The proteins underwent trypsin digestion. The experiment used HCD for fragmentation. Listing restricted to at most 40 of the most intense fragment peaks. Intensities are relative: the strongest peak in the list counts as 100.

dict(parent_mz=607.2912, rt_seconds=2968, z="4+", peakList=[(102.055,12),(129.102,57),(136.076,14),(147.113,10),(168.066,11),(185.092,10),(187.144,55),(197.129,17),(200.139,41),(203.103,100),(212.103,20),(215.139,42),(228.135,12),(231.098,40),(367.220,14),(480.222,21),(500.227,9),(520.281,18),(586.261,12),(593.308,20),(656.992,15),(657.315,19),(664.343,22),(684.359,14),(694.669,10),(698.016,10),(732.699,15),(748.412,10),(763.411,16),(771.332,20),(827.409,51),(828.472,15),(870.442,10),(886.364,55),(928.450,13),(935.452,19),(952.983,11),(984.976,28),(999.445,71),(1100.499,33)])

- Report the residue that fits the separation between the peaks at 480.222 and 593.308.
  The residue matching the gap of 113.086 is leucine or isoleucine (L/I), residue mass 113.084.

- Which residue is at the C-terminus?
  Residue: arginine (R).

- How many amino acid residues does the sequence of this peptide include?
  Number of residues: 21.

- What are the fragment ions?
  - E immonium, 102.06
- Y immonium, 136.08
- a2, 203.10
- b2, 231.10
- y4, 480.22
- y5, 593.31
- y17+++, 656.99
- y6, 664.34
- y12++, 684.36
- y19+++, 732.70
- y13++, 748.41
- y7-CH4SO, 763.41
- y7, 827.41
- y15++, 870.44
- y17-CH4SO++, 952.98
- y17++, 984.98

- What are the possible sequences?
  {"TENLNDDEKLNNAKYAISM[Oxidation]AR": 0.90}

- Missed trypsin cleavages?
  Cleavage was missed after K9 and K14, for a total of 2.

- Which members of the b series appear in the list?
  b2.

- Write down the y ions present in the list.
  y4, y5, y6, y7, y12, y13, y15, y17 and y19.

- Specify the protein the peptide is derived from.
  Plastin-2 (LCP1, P13796), residues 571 to 591.